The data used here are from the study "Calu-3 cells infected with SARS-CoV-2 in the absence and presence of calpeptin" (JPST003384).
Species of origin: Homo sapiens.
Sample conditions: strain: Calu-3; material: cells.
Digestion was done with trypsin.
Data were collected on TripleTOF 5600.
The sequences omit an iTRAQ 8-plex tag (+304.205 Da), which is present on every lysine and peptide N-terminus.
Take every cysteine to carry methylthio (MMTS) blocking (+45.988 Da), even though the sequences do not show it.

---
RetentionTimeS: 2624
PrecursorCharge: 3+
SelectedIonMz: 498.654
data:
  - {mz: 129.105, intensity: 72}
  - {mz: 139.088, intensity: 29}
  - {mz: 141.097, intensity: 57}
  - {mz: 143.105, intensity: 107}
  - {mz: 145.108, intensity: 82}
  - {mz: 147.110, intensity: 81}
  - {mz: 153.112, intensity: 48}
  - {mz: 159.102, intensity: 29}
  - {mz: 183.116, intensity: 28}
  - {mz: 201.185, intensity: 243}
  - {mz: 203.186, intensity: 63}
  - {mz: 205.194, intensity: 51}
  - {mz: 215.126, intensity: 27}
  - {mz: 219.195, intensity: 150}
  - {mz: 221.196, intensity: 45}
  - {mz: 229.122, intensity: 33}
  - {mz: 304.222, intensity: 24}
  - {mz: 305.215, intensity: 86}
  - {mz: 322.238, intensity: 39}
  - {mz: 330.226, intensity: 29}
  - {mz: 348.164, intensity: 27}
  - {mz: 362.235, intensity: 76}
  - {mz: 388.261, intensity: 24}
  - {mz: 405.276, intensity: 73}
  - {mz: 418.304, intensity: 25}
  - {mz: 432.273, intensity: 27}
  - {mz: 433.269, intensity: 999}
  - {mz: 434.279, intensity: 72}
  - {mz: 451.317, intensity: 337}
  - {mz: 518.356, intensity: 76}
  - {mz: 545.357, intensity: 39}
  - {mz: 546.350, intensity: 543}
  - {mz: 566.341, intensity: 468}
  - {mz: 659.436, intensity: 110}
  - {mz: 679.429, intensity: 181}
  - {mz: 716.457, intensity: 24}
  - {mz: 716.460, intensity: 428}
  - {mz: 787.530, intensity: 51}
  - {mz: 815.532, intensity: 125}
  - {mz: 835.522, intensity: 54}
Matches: {"QILGVIDK": "almost certain"}
PTMs: only the fixed ones
Chemical formula: C54[13C]14H120N16[15N]2O18
Explained intensity: 69%
Backbone bonds with an ion: 7 of 7
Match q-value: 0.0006
Protein match: Caprin-1 (CAPRIN1, Q14444)
Position in protein: 56-63
Organism: Homo sapiens
Observed mass: 1492.940 Da
Order taken from the database: none
Explained peaks: 305.22 -> whole tag, 405.28 -> a1, 433.27 -> b1, 451.32 -> y1, 518.36 -> a2, 546.35 -> b2, 566.34 -> y2, 659.44 -> b3, 679.43 -> y3, 716.46 -> b4, 787.53 -> a5, 815.53 -> b5, 835.52 -> y5